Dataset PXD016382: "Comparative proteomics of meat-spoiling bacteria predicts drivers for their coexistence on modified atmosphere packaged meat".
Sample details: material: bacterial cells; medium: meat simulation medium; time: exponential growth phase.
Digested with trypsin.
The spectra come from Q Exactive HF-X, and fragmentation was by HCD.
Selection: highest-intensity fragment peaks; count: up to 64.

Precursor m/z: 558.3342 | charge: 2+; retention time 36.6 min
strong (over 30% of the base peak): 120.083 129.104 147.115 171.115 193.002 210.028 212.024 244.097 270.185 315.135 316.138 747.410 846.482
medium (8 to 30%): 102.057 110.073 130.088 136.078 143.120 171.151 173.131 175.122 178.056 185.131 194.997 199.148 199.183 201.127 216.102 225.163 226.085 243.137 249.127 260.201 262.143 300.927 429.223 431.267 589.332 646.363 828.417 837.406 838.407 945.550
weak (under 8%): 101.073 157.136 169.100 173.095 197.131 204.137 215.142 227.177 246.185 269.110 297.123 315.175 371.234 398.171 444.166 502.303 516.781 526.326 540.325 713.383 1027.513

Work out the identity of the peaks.
129.104,y1-H2O
130.088,y1-NH3
143.120,a2
147.115,y1
171.115,b2
204.137,y2
216.102,int(GSA)
270.185,b3
371.234,int(AVVT)
431.267,y5
502.303,y6
646.363,y8
747.410,y9
846.482,y10
945.550,y11

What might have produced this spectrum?
* VAVVTGSAGGLGK, probability 0.99

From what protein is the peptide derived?
diacetyl reductase [(S)-acetoin forming] (butA, A0A2X0Q8Y0, Brochothrix thermosphacta), residues 4 to 16 (shared; other genes: 1).

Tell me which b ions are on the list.
b2 and b3.

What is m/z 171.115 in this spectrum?
The ion b2 gives the peak at m/z 171.115; it corresponds to the first 2 residues (VA), charge 1+.

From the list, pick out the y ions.
y1, y2, y5, y6, y8, y9, y10 and y11.